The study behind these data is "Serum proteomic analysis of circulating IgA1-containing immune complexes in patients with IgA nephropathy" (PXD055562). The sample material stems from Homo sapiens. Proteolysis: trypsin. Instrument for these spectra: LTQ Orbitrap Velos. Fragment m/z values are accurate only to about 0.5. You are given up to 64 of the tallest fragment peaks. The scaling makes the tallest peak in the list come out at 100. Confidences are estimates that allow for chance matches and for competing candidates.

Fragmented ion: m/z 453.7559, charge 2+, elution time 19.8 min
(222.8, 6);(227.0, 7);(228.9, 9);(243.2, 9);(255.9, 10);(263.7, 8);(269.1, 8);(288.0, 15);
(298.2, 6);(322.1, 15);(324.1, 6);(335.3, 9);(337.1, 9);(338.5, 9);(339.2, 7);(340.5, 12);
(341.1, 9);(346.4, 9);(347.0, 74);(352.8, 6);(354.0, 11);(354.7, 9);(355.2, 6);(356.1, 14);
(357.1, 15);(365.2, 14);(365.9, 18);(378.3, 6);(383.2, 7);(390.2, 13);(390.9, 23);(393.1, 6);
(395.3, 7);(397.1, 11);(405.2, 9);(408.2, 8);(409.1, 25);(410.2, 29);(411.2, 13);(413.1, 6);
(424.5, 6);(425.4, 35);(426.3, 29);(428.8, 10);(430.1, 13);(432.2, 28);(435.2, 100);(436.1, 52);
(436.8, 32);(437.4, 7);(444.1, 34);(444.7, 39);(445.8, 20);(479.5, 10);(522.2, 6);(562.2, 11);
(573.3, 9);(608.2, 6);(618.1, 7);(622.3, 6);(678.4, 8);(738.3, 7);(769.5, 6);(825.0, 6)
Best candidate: DLKDFIR
Est. probability: 40%
Not ruled out: something unlisted, probability 60%
Interpreted peaks: 435.2 = y3+; 444.7 = p-H2O++; 288.0 = y2+; 357.1 = b3+; 228.9 = b2+; 678.4 = y5+; 339.2 = b3-H2O+